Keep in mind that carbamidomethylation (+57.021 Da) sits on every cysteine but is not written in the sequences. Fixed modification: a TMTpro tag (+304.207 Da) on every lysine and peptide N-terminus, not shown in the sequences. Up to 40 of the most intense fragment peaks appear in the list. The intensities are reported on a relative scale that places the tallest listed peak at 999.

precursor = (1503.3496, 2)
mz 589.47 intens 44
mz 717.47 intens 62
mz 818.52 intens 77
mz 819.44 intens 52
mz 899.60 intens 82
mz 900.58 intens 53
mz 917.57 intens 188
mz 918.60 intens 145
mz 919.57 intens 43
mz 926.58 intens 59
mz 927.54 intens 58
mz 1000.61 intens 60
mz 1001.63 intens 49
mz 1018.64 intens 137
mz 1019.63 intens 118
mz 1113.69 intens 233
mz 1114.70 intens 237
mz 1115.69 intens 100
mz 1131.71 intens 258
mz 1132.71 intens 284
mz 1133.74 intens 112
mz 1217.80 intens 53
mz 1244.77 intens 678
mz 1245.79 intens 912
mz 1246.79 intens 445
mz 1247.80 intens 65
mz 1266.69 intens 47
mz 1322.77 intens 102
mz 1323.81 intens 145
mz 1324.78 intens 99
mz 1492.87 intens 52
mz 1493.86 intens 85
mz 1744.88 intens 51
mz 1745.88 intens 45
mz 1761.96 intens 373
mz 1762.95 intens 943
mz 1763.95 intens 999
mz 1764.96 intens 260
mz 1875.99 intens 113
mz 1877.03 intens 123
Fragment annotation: 589.47 [b4] | 717.47 [b5] | 818.52 [b6] | 819.44 [b6 isotope] | 899.60 [b7-18] | 917.57 [b7] | 926.58 [y6] | 1000.61 [b8-18] | 1018.64 [b8] | 1113.69 [b9-18] | 1114.70 [b9-17] | 1115.69 [b9-17 isotope] | 1131.71 [b9] | 1244.77 [b10] | 1322.77 [y10] | 1323.81 [b11-18] | 1492.87 [y12] | 1744.88 [y15-17] | 1745.88 [y15-17 isotope] | 1761.96 [y15]
Likeliest peptide: AGGVQTVTLIPGDGIGPEISASVMK
Match probability: 0.90
Modifications: only the fixed ones
Chemical formula: C120[13C]14H227N29[15N]4O41S
Explained intensity: 38%
Bonds covered: 10 of 24
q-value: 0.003
Protein match: Isocitrate dehydrogenase [NAD] subunit alpha, mitochondrial (Idh3a, Q99NA5)
Position in protein: 28-52
Observed mass: 3004.685 Da
Peptide ends: one end was not made by the enzyme

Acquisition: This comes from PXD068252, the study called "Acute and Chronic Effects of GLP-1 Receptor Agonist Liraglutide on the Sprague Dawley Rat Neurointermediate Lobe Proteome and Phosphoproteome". Sample from Rattus norvegicus. The sample: material: neurointermediate lobe of pituitary; strain: Sprague Dawley; fraction: 12. Digestion of the proteins employed trypsin. The measurements used Orbitrap Fusion Lumos as the mass spectrometer and CID for fragmentation. Low-resolution MS/MS; allow 0.5 m/z on fragment masses.